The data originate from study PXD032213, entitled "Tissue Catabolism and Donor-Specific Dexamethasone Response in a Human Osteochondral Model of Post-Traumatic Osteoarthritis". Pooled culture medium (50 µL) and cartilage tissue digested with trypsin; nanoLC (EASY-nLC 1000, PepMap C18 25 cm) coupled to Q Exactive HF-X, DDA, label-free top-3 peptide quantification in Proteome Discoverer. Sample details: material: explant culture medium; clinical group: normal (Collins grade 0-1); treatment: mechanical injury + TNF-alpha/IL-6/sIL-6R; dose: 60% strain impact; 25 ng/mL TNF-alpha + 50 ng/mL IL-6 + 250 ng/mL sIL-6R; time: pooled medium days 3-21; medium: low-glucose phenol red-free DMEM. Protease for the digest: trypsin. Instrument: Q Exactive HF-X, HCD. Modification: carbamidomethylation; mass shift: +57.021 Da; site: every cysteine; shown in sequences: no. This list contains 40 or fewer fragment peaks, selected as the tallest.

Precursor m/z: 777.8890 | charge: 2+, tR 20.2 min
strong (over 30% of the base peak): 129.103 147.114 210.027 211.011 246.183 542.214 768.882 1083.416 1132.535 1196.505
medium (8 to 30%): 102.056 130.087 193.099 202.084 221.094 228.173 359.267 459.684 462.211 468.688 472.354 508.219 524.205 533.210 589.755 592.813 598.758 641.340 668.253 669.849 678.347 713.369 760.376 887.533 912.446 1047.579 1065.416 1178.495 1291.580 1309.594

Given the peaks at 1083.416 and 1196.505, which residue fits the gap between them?
A residue mass of 113.084, that of leucine or isoleucine (L/I), matches the observed gap of 113.089.

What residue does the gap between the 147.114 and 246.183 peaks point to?
gap=99.069; residue=valine (V); residue mass=99.068

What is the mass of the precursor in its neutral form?
1553.763 Da, i.e. (m/z − 1.00728) × 2.

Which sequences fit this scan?
1. ESGPHCANTEIIVK (confidence 99%)

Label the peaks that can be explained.
147.114 -> y(1), 246.183 -> y(2), 359.267 -> y(3), 472.354 -> y(4), 887.533 -> y(8), 592.813 -> y(10)²⁺, 641.340 -> y(11)²⁺, 669.849 -> y(12)²⁺, 713.369 -> y(13)²⁺, 508.219 -> b(5), 668.253 -> b(6), 1083.416 -> b(10), 542.214 -> b(10)²⁺, 1196.505 -> b(11), 598.758 -> b(11)²⁺, 1309.594 -> b(12), 129.103 -> y(1)-H2O, 130.087 -> y(1)-NH3, 228.173 -> y(2)-H2O, 468.688 -> b(9)-H2O²⁺, 1065.416 -> b(10)-H2O, 533.210 -> b(10)-H2O²⁺, 1178.495 -> b(11)-H2O, 589.755 -> b(11)-H2O²⁺, 1291.580 -> b(12)-H2O, 102.056 -> a(1), 768.882 -> p-H2O²⁺

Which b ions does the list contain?
b5, b6, b10, b11 and b12.

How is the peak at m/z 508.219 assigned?
The peak at m/z 508.219 belongs to b(5), i.e. the first 5 residues (ESGPH), charge 1+.

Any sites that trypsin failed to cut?
Missed sites: 0.

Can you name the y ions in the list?
y1, y2, y3, y4, y8, y10, y11, y12 and y13.